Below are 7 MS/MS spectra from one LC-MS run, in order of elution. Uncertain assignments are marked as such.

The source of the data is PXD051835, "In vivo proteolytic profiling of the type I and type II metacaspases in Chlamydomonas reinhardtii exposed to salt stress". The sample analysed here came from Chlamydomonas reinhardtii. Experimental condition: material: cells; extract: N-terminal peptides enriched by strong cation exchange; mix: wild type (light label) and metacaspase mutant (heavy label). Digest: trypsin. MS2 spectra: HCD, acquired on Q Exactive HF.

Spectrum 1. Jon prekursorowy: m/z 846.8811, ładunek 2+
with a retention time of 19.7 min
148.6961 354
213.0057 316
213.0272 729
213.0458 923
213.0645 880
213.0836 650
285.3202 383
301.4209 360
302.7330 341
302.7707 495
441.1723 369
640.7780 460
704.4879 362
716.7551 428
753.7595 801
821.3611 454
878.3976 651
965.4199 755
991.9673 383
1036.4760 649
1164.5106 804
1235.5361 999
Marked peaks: 821.3611 y8+, 878.3976 y9+ +G, 965.4199 y10+ +S, 1036.4760 y11+ +A, 1164.5106 y13+ +GA, 1235.5361 y14+ +A, 441.1723 b5-NH3+
Plausible peptides:
  NASNAAGAASGSSSGAQER (0.90)
Source protein: JmjC domain-containing protein (CHLRE_03g175750v5, A0A2K3DXE4)
Residues whose order the peaks leave open: N1-A5, G7-A8, S12-R19

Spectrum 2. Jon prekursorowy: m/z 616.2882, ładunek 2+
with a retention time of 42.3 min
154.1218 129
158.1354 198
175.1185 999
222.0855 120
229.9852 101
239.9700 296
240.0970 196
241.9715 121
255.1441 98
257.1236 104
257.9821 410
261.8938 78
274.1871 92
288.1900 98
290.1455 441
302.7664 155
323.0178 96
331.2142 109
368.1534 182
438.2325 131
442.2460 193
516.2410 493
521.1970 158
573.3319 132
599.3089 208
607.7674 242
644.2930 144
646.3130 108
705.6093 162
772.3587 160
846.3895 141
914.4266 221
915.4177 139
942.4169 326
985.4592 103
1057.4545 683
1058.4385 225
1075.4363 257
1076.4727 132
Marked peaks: no ion series assigned
Plausible peptides: no confident match

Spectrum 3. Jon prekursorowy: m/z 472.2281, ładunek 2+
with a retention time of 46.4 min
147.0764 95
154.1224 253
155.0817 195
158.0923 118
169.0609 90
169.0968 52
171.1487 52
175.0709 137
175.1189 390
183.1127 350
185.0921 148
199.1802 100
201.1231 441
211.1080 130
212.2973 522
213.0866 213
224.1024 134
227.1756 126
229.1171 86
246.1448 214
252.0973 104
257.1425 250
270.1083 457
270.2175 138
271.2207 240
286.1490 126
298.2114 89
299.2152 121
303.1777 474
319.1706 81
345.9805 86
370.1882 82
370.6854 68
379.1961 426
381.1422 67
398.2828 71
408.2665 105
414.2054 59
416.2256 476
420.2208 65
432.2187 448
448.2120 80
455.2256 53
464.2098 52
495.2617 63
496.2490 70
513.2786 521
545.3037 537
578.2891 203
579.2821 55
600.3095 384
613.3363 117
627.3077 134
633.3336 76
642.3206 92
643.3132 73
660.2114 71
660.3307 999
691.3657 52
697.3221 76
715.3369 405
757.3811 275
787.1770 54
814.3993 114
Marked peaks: 175.1189 y1+ +R, 303.1777 y2+ +Q, 432.2187 y3+ +E, 545.3037 y4+ +L, 660.3307 y5+ +D, 757.3811 y6+ +P, 379.1961 y6++, 814.3993 y7+ +G, 158.0923 y1-NH3+, 286.1490 y2-NH3+, 414.2054 y3-H2O+, 642.3206 y5-H2O+, 370.1882 y6-H2O++, 370.6854 y6-NH3++, 169.0609 b2-H2O+, 381.1422 b4-H2O+, 270.1083 int(GPD)
Plausible peptides:
  [Acetyl]-SGPDLEQR (0.99)
Source protein: UDP-N-acetylglucosamine diphosphorylase (CHLRE_07g345300v5, A0A2K3DKW5)
Residues whose order the peaks leave open: none

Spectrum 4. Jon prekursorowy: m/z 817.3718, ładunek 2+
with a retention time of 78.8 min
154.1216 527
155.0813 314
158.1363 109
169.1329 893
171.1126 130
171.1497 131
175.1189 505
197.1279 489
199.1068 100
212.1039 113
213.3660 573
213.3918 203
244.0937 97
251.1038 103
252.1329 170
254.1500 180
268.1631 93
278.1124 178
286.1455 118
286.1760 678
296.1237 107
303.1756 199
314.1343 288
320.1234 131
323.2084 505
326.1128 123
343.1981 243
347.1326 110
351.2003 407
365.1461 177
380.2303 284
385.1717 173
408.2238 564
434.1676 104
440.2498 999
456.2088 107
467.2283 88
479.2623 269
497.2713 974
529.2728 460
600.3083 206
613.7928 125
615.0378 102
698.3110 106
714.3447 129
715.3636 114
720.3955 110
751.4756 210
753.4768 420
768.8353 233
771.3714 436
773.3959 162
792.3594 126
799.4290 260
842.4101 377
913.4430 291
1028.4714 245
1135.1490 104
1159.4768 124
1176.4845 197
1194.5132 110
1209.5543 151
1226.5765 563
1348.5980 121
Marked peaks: no ion series assigned
Plausible peptides: not identified

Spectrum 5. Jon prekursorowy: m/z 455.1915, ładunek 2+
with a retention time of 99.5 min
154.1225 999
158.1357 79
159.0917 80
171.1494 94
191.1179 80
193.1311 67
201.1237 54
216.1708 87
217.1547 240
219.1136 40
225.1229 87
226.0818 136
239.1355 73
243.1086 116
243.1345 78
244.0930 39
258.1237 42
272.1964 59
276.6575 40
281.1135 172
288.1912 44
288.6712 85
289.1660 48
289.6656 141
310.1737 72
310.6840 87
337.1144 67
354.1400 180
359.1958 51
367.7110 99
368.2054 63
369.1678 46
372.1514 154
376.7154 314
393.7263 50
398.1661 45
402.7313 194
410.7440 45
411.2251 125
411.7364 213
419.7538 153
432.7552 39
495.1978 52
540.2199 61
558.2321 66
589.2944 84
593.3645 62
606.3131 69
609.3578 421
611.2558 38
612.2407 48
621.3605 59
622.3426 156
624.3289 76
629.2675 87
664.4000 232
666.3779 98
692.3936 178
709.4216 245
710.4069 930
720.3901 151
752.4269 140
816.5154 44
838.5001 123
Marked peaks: 281.1135 y2+ +FD, 244.0930 b2+ +EN, 372.1514 b3+ +Q, 558.2321 b4+ +W, 629.2675 b5+ +A, 226.0818 b2-H2O+, 354.1400 b3-H2O+, 540.2199 b4-H2O+, 611.2558 b5-H2O+, 612.2407 b5-NH3+, 159.0917 imm(W)
Plausible peptides:
  ENQWAFD (0.45)

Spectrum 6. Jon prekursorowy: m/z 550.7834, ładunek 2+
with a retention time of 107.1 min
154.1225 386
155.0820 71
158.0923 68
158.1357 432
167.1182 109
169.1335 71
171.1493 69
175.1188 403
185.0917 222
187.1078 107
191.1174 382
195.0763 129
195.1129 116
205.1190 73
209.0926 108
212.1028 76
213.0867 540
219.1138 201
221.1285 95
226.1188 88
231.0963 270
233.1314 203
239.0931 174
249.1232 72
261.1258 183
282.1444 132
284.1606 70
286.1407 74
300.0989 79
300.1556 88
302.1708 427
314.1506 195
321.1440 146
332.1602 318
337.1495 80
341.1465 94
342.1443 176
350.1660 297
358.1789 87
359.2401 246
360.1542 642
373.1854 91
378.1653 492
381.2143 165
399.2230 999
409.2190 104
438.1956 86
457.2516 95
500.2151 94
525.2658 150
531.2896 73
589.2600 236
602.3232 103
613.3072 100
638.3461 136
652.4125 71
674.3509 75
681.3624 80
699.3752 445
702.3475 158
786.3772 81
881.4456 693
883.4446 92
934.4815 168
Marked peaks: 205.1190 y2+ +SV, 302.1708 y3+ +P, 399.2230 y4+ +P, 261.1258 b2+ +M[Oxidation]L, 332.1602 b3+ +A, 589.2600 b6+ +EGA, 702.3475 b7+ +L, 187.1078 y2-H2O+, 284.1606 y3-H2O+, 381.2143 y4-H2O+, 314.1506 b3-H2O+, 500.2151 b5-H2O+, 525.2658 b6-CH4SO+, 638.3461 b7-CH4SO+, 233.1314 a2+, 674.3509 a7+, 282.1444 int(PPS)
Plausible peptides:
  M[Oxidation]LAEGALPPSV (0.85)
Source protein: Methylenetetrahydrofolate reductase (NAD(P)H) (CHLRE_16g676600v5, A0A2K3CVC3)
Residues whose order the peaks leave open: M1-L2, E4-A6, S10-V11

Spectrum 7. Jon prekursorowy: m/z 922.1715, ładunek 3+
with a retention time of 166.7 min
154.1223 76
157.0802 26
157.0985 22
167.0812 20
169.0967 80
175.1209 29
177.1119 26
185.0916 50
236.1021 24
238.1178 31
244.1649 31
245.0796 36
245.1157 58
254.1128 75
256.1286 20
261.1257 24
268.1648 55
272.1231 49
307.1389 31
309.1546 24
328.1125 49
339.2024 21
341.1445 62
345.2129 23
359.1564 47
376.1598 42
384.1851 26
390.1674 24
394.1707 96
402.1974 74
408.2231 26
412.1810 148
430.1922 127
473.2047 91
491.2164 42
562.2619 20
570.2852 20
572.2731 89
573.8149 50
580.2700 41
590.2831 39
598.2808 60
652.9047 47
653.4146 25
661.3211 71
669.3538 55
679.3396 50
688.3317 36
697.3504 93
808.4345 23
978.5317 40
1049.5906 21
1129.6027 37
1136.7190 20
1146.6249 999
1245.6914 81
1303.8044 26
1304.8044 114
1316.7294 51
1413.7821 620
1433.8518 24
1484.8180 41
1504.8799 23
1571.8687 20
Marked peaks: no ion series assigned
Plausible peptides: unassigned